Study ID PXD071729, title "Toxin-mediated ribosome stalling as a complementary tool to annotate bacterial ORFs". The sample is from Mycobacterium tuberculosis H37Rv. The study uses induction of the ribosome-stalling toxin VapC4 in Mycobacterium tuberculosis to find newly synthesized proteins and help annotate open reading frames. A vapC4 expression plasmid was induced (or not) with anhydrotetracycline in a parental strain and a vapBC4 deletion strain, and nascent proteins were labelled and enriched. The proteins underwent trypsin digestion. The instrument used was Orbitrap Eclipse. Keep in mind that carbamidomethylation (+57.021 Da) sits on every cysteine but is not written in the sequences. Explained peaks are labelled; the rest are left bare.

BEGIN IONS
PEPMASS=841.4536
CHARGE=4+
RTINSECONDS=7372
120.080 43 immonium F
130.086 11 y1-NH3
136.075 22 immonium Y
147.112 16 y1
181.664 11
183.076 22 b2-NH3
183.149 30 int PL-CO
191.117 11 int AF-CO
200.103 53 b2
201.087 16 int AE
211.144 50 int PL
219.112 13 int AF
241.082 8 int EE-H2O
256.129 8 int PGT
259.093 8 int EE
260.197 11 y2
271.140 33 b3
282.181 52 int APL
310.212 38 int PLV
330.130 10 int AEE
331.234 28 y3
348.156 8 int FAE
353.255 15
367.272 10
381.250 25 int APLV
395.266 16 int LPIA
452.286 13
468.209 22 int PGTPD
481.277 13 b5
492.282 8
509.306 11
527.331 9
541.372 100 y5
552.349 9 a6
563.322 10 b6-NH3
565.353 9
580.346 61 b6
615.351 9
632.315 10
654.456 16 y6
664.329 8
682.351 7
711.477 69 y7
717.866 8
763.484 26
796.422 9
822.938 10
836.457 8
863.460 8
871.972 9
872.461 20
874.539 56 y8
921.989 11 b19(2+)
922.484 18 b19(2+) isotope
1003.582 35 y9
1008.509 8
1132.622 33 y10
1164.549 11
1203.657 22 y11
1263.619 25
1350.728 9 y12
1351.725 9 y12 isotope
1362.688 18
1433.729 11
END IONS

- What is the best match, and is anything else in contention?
  AQAPLVPGTPDPVKGADEVVAFAEEYGLPIAIK
Chance of being right: 99%

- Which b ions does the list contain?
  b2, b3, b5, b6 and b19.

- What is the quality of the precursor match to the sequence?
  The theoretical m/z is 841.4525, which gives an error of +1.3 ppm.